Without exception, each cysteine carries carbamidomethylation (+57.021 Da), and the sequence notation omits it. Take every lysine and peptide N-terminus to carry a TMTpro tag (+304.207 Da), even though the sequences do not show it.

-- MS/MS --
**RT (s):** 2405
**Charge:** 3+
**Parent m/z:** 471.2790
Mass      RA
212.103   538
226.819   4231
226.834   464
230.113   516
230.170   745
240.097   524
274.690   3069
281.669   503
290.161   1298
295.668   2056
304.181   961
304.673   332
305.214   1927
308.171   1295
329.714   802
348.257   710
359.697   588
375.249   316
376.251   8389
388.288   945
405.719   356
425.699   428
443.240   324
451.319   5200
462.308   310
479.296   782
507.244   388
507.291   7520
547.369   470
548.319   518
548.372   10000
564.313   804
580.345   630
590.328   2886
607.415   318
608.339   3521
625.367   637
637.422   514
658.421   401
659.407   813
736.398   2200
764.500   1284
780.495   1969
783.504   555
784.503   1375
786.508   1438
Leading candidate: AMTQQPK (confidence 0.99)
Modified residues: only the fixed ones | Chemical formula: C49[13C]14H108N12[15N]4O17S | Mass error: +0.1 ppm | Share of listed intensity explained: 65% | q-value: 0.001 | Protein's organism: Bdellovibrio bacteriovorus | Stretches of unproven order: none
Explained peaks: 451.319 is y1, 548.372 is y2, 274.690 is y2++, 376.251 is b1, 507.291 is b2, 608.339 is b3, 736.398 is b4, 658.421 is y3-H2O, 659.407 is y3-NH3, 590.328 is b3-H2O, 348.257 is a1, 479.296 is a2, 580.345 is a3, 212.103 is int. TQ-H2O, 230.113 is int. TQ, 305.214 is whole tag

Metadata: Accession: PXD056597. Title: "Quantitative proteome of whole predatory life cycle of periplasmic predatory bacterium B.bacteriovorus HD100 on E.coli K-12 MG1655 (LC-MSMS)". The sample was sourced from Bdellovibrio bacteriovorus HD100. Recorded for this sample: strain: HD100 and K-12 MG1655; material: cell pellet; genotype: wild type; medium: Ca/HEPES buffer. Protease for the digest: trypsin. What were the spectra measured on? Orbitrap Fusion Lumos.